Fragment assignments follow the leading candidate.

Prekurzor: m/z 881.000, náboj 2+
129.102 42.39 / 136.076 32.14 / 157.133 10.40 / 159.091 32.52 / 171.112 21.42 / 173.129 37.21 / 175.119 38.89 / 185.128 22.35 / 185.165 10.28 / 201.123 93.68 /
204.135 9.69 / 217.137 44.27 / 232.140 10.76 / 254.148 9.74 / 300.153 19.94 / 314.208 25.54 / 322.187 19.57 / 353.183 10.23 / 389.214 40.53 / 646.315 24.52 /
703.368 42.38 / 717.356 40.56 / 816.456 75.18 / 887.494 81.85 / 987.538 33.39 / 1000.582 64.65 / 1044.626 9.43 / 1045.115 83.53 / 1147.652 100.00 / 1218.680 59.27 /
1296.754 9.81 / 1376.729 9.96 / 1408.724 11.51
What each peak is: 129.102 [y1-18], 157.133 [int(LA-28)], 173.129 [a2], 185.128 [int(LA)], 201.123 [b2], 204.135 [y2], 314.208 [b3], 389.214 [y4], 703.368 [y7], 816.456 [y8], 887.494 [y9], 1000.582 [y10], 1147.652 [y11], 1218.680 [y12], 1376.729 [y14]
Shortlist:
- SLLASAAFIALSVQGQGK: 99%
Modifications: none | Calculated monoisotopic mass: 1759.9832 Da | Explained intensity: 61% | Cleavages seen: 11 of 17 | Protein's organism: Pseudomonas putida | Neutral mass: 1759.985 Da | Stretches of unproven order: S1-L2, S5-A6, S12-Q14, G15-Q16, G17-K18

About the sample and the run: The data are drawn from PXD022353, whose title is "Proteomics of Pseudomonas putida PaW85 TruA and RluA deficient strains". Source species: Pseudomonas putida KT2440. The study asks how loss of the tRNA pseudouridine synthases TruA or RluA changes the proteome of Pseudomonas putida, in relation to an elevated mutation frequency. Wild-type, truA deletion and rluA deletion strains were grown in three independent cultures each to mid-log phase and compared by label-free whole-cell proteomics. Recorded for this sample: strain: PaW85 (KT2440 isogenic); material: whole cells; genotype: truA deletion; medium: M9 glucose + casamino acids; time: mid-log phase. enzyme=trypsin. The instrument was LTQ Orbitrap XL.